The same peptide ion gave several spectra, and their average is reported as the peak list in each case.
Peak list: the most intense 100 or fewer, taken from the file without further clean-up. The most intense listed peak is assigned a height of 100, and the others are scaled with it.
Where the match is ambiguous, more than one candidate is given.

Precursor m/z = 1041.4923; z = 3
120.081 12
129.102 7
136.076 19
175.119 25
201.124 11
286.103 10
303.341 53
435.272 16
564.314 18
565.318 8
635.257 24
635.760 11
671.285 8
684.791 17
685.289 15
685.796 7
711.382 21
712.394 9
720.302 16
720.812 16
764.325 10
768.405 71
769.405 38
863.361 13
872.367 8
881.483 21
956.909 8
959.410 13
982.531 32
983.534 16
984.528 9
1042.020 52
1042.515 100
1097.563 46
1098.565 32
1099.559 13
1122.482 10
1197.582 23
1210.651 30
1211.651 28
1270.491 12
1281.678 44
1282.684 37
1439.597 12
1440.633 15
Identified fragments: 175.119 -> y1 +R; 435.272 -> y3 +FL; 564.314 -> y4 +E; 711.382 -> y5 +F; 768.405 -> y6 +G; 881.483 -> y7 +L; 982.531 -> y8 +T; 1097.563 -> y9 +D; 1210.651 -> y10 +L; 1281.678 -> y11 +A; 1197.582 -> y21 2+; 959.410 -> b8; 1122.482 -> b9 +Y; 635.257 -> b10 2+ +M(ox); 684.791 -> b11 2+ +V; 1439.597 -> b12 +A; 720.302 -> b12 2+; 956.909 -> b17 2+; 863.361 -> b15-NH3 2+; 201.124 -> a2; 120.081 -> imm F; 136.076 -> imm Y; 565.318 -> y4 iso1; 635.760 -> b10 2+ iso1; 685.289 -> b11 2+ iso1; 685.796 -> b11 2+ iso2; 712.394 -> y5 iso1; 720.812 -> b12 2+ iso1; 769.405 -> y6 iso1; 983.534 -> y8 iso1; 984.528 -> y8 iso2; 1098.565 -> y9 iso1; 1099.559 -> y9 iso2; 1211.651 -> y10 iso1; 1282.684 -> y11 iso1
Top hit: DIDDNRTEYM(ox)VASESVALDTLGFEFLR - 99%
Theoretical neutral mass: 3121.4550 Da; Intensity explained: 73%; Bonds covered: 16 of 26

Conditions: Sample species: Escherichia coli. Fragmentation was carried out by HCD.